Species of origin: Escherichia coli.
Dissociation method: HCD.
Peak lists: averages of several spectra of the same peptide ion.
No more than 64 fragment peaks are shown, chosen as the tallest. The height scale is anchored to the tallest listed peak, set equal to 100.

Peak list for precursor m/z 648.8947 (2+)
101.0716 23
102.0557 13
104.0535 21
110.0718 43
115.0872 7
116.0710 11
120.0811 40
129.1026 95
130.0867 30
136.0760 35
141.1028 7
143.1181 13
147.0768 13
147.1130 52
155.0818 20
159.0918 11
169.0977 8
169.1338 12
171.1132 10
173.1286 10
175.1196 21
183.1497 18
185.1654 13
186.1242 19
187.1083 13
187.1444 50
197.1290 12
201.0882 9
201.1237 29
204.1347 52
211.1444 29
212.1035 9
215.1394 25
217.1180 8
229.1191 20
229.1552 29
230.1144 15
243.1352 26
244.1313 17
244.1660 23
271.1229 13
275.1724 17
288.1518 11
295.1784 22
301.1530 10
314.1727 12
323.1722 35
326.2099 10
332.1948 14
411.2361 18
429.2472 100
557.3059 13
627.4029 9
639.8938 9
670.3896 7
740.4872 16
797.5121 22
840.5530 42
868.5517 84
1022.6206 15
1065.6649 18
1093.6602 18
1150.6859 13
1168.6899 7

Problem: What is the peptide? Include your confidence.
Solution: MRIILLGAPGAGK 99%

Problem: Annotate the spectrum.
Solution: y1 147.1130, y2 204.1347, y3 275.1724, y4 332.1948, y5 429.2472, y7 557.3059, y8 670.3896, b2 288.1518, b5 627.4029, b6 740.4872, b7 797.5121, b8 868.5517, b10 1022.6206, b11 1093.6602, b12 1150.6859, y1-H2O 129.1026, y1-NH3 130.0867, y2-H2O 186.1242, y2-NH3 187.1083, b2-NH3 271.1229, a8 840.5530, a11 1065.6649, parent-H2O 2+ 639.8938, Imm-M 104.0535